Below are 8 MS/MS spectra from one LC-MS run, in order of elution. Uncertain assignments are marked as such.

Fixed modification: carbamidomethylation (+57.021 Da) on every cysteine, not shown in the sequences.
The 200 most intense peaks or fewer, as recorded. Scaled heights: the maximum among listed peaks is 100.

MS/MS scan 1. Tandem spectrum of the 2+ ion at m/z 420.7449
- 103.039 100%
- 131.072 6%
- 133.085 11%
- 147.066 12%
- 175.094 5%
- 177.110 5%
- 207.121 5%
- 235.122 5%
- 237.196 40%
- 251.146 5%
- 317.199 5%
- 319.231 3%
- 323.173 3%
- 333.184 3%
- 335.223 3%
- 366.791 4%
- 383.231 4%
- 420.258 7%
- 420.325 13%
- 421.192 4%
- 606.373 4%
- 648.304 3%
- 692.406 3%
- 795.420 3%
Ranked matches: unidentified
Measured neutral mass: 839.475 Da

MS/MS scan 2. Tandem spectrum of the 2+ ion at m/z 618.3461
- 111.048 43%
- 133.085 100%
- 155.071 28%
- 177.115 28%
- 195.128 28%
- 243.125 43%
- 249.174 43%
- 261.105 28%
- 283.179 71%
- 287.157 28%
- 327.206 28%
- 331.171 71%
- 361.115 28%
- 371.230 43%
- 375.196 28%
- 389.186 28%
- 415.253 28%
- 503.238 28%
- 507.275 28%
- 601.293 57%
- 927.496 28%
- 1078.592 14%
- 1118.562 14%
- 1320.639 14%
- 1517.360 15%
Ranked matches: unknown
Measured neutral mass: 1234.678 Da

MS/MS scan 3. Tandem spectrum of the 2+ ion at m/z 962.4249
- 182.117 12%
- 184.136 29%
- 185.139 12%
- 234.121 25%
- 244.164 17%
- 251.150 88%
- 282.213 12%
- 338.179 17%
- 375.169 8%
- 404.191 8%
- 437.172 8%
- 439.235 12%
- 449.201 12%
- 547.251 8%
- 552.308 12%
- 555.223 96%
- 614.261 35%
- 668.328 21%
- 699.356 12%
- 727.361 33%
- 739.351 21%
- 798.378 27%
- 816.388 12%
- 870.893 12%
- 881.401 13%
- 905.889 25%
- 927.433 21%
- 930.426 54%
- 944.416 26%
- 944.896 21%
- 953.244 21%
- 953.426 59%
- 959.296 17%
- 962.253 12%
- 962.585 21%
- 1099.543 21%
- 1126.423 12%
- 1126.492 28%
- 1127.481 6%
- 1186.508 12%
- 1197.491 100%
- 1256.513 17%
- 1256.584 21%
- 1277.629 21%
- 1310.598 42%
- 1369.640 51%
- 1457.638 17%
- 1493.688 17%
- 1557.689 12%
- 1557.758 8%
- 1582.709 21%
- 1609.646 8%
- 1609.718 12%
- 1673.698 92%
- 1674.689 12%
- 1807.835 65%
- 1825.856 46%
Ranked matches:
1. LHSEM[Oxidation]IAEEEAIGSS[Phospho]PK | high, 85%
2. LHSEM[Oxidation]IAEEEAIGS[Phospho]SPK | very low, 15%
Localization is not certain.
Modifications: oxidation on M5 and phosphorylation on S15
Theoretical neutral mass: 1922.8333 Da
Taxon: Arabidopsis thaliana
Measured neutral mass: 1922.835 Da
Fragment matches, assuming the first:
* 244.164 = y2
* 251.150 = b2
* 338.179 = b3
* 555.223 = y5
* 614.261 = b5
* 699.356 = a6
* 727.361 = b6
* 739.351 = y7
* 798.378 = b7
* 905.889 = y16^2
* 927.433 = b8
* 930.426 = parent-CH4SO^2
* 953.426 = parent-H2O^2
* 1099.543 = y11-H3PO4
* 1126.492 = y10
* 1197.491 = y11
* 1310.598 = y12
* 1369.640 = b12
* 1457.638 = y13
* 1582.709 = b15-H3PO4
* 1673.698 = y15
* 1674.689 = y15+i

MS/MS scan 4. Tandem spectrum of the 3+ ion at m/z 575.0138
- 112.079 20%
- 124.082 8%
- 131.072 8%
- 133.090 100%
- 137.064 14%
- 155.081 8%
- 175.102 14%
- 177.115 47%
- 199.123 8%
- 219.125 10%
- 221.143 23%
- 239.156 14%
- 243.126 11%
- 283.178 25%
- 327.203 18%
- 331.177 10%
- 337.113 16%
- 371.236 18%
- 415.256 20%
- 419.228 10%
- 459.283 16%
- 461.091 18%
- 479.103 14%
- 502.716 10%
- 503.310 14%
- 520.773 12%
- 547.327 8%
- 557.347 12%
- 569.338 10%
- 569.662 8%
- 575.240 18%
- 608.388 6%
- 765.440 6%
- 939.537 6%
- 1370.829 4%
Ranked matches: unknown
Measured neutral mass: 1722.020 Da

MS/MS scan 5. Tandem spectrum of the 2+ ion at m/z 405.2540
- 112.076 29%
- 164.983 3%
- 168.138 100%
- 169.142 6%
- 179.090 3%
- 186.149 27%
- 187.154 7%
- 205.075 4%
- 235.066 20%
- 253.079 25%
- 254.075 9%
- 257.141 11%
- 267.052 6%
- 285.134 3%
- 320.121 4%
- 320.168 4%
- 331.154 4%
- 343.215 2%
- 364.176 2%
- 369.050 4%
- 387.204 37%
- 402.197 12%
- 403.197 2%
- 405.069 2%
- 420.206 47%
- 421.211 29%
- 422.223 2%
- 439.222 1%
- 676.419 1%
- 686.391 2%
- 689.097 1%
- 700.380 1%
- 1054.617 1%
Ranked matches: no peptide assigned
Measured neutral mass: 808.493 Da

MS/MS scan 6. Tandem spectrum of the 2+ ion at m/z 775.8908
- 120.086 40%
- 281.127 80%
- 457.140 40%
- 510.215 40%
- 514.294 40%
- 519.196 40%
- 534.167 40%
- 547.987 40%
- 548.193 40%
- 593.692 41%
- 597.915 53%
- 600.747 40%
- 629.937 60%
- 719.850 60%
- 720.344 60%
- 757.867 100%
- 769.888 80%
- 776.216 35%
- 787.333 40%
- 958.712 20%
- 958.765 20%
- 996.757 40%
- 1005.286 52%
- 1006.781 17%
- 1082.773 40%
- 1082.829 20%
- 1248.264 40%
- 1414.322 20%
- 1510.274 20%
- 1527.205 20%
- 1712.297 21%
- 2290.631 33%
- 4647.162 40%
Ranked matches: no confident match
Measured neutral mass: 1549.767 Da

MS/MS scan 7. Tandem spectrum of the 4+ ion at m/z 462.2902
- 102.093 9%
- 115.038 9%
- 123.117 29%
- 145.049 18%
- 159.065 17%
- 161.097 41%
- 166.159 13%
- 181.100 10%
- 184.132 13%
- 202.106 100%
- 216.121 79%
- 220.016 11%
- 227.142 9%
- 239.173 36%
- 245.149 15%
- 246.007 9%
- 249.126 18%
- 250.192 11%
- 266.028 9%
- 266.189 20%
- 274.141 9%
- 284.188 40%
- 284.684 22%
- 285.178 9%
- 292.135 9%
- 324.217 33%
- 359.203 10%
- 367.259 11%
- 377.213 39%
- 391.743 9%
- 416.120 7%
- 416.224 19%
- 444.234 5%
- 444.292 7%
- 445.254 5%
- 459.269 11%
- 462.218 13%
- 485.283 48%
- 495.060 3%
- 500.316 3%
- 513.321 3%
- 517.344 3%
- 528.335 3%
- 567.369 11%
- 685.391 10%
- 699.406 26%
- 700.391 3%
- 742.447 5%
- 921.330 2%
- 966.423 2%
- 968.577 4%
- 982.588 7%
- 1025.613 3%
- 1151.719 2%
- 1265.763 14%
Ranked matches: unidentified
Measured neutral mass: 1845.132 Da

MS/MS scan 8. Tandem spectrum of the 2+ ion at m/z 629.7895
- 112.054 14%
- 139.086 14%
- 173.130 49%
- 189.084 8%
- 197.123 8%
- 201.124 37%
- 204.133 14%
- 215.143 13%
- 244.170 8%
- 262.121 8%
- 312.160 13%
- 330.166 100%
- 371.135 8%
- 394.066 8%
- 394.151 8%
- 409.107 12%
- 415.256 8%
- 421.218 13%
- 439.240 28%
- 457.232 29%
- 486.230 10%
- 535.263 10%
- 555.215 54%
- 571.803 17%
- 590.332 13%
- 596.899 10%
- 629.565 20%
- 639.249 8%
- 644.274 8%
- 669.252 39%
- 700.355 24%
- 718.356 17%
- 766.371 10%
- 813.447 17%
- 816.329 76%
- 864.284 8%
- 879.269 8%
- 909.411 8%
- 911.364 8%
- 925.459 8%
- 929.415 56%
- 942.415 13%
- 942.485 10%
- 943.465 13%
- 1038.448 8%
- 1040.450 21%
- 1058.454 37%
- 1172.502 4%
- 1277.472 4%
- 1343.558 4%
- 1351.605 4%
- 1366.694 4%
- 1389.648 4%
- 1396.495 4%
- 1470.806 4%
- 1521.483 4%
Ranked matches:
1. SLEIFNPSS[Phospho]GK | high, 95%
2. SLEIFNPS[Phospho]SGK | very low, 5%
Localization is not certain.
Modifications: phosphorylation on S9
Theoretical neutral mass: 1257.5642 Da
Measured neutral mass: 1257.564 Da
Fragment matches, assuming the first:
* 173.130 = a2
* 201.124 = b2
* 204.133 = y2
* 312.160 = b3-H2O
* 330.166 = b3
* 371.135 = y3
* 457.232 = y5-H3PO4
* 555.215 = y5
* 669.252 = y6
* 718.356 = y7-H3PO4
* 816.329 = y7
* 929.415 = y8
* 1040.450 = y9-H2O
* 1058.454 = y9

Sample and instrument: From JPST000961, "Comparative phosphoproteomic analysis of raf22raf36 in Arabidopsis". Organism(s): Arabidopsis thaliana. Protein cleavage by trypsin. The instrument in this experiment was TripleTOF 5600.